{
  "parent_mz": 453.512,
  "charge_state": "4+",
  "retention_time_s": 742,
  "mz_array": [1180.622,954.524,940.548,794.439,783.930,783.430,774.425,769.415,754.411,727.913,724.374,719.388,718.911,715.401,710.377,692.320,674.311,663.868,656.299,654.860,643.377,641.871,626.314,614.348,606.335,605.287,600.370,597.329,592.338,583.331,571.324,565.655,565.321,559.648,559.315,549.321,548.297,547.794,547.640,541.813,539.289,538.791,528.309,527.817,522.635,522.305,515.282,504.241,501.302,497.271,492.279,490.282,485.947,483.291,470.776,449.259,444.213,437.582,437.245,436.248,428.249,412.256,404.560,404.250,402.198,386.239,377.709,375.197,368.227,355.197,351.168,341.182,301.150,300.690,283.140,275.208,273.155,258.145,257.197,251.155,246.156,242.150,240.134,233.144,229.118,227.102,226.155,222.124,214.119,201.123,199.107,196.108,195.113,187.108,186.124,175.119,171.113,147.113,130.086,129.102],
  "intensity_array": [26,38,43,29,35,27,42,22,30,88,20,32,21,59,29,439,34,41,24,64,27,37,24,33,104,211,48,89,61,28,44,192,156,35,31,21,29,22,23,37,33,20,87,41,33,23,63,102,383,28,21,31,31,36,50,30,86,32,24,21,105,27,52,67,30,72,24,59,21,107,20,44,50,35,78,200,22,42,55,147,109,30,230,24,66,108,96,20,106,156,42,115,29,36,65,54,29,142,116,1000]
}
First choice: VEKKEEKPKDVPEKK - 99%
Theoretical neutral mass: 1810.0200 Da
Intensity explained: 49%
Species: Homo sapiens
Precursor neutral mass: 1810.019 Da
Stretches of unproven order: E6-K7, P8-K9
Matched peaks:
129.102 y1-H2O
130.086 y1-NH3
147.113 y1
201.123 a2
229.118 b2
242.150 y4-H2O^2
251.155 y4^2
257.197 y2-H2O
275.208 y2
300.690 y5^2
341.182 int. PKD
355.197 int. EKP
386.239 y3-H2O
404.250 y3
404.560 b10^3
436.248 b7^2
437.582 b11^3
449.259 prec-NH3^4
470.776 y8^2
483.291 y4-H2O
501.302 y4
515.282 int. EKKE
528.309 y13^3
571.324 y14^3
597.329 b5-NH3
600.370 y5
606.335 b10^2
614.348 b5
654.860 y11-H2O^2
663.868 y11^2
715.401 y6
718.911 y12-H2O^2
727.913 y12^2
940.548 y8

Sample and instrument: The sample derives from Homo sapiens. Recorded for this sample: clinical group: histologically normal; time: adult; material: frontal cortex; extract: basic reversed-phase peptide fractionation; method: basic reversed-phase fractionation, LTQ Orbitrap Elite; fraction: 01. Cleavage enzyme: trypsin. Precursors were fragmented using HCD.